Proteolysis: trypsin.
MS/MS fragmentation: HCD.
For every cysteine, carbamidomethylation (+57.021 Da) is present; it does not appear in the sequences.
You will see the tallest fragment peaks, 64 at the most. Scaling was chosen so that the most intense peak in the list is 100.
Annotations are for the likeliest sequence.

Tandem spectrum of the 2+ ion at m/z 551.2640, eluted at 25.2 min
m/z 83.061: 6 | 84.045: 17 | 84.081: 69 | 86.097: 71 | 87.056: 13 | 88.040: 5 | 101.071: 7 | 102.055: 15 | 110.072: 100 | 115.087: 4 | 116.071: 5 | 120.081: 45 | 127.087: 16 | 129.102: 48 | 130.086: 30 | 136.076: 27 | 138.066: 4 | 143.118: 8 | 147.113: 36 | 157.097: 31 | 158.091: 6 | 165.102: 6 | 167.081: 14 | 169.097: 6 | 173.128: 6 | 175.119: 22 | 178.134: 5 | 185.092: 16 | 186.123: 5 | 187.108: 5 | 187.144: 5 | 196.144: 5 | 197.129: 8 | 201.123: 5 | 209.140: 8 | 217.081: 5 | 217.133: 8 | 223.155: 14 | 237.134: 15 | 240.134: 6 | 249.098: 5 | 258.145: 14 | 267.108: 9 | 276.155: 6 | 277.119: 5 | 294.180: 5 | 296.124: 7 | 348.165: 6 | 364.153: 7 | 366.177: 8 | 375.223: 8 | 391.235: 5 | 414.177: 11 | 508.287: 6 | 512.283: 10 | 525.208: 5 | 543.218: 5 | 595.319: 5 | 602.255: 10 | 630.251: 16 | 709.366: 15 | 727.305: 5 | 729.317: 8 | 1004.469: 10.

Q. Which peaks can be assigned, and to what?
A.
m/z 147.113: y(1)
m/z 276.155: y(2)
m/z 375.223: y(3)
m/z 512.283: y(4)
m/z 1004.469: y(8)
m/z 185.092: b(2)
m/z 727.305: b(6)
m/z 364.153: b(6)^2
m/z 129.102: y(1)-H2O
m/z 130.086: y(1)-NH3
m/z 258.145: y(2)-H2O
m/z 167.081: b(2)-H2O
m/z 296.124: b(3)-H2O
m/z 157.097: a(2)
m/z 348.165: int. EHV-H2O
m/z 366.177: int. EHV
m/z 414.177: int. FEH
m/z 543.218: int. EFEH
m/z 84.045: immonium E-H2O
m/z 84.081: immonium K-NH3
m/z 102.055: immonium E
m/z 110.072: immonium H
m/z 120.081: immonium F

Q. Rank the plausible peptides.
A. PSEFEHVEK
Probability: 0.99
Close rivals: nothing close

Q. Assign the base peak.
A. m/z 110.072 = immonium H; the immonium ion of histidine.

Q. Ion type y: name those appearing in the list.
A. y1, y2, y3, y4 and y8.